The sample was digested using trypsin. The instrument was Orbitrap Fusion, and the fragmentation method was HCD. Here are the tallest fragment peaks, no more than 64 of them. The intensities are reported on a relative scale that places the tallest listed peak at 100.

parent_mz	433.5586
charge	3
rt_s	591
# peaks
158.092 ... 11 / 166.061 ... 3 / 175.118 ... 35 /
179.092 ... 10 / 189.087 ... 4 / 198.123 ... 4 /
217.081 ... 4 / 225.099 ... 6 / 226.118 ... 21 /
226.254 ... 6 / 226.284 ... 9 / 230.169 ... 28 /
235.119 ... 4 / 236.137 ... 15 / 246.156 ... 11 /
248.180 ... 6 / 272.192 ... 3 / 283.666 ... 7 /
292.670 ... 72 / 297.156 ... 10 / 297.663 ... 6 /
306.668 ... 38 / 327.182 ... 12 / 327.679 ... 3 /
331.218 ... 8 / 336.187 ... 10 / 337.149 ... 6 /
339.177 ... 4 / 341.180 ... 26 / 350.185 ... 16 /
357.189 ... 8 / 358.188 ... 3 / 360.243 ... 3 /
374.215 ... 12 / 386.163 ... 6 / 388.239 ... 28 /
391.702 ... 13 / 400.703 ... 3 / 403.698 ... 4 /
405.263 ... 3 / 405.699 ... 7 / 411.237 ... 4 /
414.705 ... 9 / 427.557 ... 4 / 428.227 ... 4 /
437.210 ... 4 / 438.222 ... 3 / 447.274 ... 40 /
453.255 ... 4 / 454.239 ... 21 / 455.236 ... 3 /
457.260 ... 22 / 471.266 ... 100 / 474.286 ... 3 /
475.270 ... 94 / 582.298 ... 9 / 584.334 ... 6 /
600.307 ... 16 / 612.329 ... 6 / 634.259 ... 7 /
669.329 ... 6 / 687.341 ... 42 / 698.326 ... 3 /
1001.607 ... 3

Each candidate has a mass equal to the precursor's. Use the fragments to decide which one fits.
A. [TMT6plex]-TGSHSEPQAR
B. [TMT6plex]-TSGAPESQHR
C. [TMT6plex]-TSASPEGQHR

A: [TMT6plex]-TGSHSEPQAR. Matched b and y ions per candidate: 14 for A, 3 for B and 3 for C.

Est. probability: 0.99
Interpreted peaks:
- 158.09: y1-NH3
- 175.12: y1
- 189.09: SE-CO internal
- 198.12: PQ-CO internal
- 217.08: SE internal
- 225.10: SH internal
- 226.12: PQ internal
- 230.17: intact tag
- 236.14: y4++
- 246.16: y2
- 297.16: PQA internal
- 297.66: b4-H2O++
- 306.67: b4++
- 331.22: b1
- 341.18: b5-H2O++
- 350.19: b5++
- 357.19: y3-NH3
- 360.24: a2
- 374.22: y3
- 388.24: b2
- 403.70: y7-H2O++
- 405.70: b6-H2O++
- 414.71: b6++
- 427.56: precursor-H2O+++
- 447.27: a3
- 453.26: y4-H2O
- 454.24: y4-NH3
- 457.26: b3-H2O
- 471.27: y4
- 475.27: b3
- 582.30: y5-H2O
- 584.33: a4
- 600.31: y5
- 612.33: b4
- 669.33: y6-H2O
- 687.34: y6